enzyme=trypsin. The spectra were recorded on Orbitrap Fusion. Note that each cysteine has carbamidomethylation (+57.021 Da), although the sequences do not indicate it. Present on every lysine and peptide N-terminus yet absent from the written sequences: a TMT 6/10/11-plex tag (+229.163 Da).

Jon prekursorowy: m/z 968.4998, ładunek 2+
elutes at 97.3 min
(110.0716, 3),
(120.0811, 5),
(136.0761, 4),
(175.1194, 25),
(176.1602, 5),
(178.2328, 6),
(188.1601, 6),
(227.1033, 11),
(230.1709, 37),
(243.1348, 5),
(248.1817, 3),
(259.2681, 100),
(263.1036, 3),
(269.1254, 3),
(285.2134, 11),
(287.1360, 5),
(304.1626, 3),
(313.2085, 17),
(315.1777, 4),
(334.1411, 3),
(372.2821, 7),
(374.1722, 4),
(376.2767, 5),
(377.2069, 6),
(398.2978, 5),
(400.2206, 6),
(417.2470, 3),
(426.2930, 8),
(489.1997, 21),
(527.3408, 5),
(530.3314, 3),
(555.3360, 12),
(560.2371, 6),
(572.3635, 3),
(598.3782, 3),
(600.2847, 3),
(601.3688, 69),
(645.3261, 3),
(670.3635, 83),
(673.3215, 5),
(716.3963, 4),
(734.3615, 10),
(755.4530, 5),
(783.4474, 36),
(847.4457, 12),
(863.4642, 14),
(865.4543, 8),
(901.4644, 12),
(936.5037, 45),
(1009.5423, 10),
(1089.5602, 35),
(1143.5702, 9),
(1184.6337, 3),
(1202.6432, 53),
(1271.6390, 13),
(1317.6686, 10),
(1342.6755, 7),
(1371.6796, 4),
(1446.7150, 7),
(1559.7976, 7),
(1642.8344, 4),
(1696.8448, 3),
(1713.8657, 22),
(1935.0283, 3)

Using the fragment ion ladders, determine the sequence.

The precursor at m/z 968.4998, charge 2+, has a neutral mass of 1934.985 Da.

The y-ion series, read from the C-terminus, with a start of 19.018 (water plus a proton):
y1 175.1194: +156.1016 = R
y2 304.1626: +129.0432 = E
y3 417.2470: +113.0844 = L/I
y4 530.3314: +113.0844 = L/I
y5 601.3688: +71.0374 = A
y6 716.3963: +115.0275 = D
y7 863.4642: +147.0679 = F
y9 1089.5602: +226.0960 = a gap consistent with E + P
y10 1202.6432: +113.0830 = L/I
y11 1317.6686: +115.0254 = D
y12 1446.7150: +129.0464 = E
y13 1559.7976: +113.0826 = L/I
Interval from the last y ion to the full peptide (MH+): 376.19 = M(+15.99) with the terminal +229.16

b ladder, read from the N-terminal end, beginning with a proton (1.007):
b1 377.2069: +376.1996 = M(+15.99) with the terminal +229.16
b(n) 734.3615: +357.1546 = residues not identified by this step
b(n) 847.4457: +113.0842 = L/I

Together the steps give M(ox)LEDL[226.0960 Da]FDALLER, with each open stretch written as its mass. Read L as L or I.

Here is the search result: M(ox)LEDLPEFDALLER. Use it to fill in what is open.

Gap 226.0960 -> PE (226.095)
Its calculated mass is 1934.986 Da, and the precursor gives 1934.985.

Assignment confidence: confident, 99%
Peak identities:
670.3635: b4-CH4SO
601.3688: y5
1202.6432: y10
936.5037: parent-CH4SO²⁺
230.1709: intact tag
783.4474: b5-CH4SO
1089.5602: y9
175.1194: y1
489.1997: int. PEFD
863.4642: y7
1271.6390: b9-CH4SO
847.4457: b5
555.3360: b3-CH4SO
1009.5423: b7-CH4SO
1317.6686: y11
734.3615: b4
426.2930: b2-CH4SO
1342.6755: b10-CH4SO
1559.7976: y13
1446.7150: y12
560.2371: int. PEFDA
377.2069: b1
400.2206: y3-NH3
120.0811: F immonium
287.1360: y2-NH3
673.3215: int. PEFDAL
716.3963: y6
374.1722: int. PEF
304.1626: y2
530.3314: y4
417.2470: y3
334.1411: int. FDA
1184.6337: y10-H2O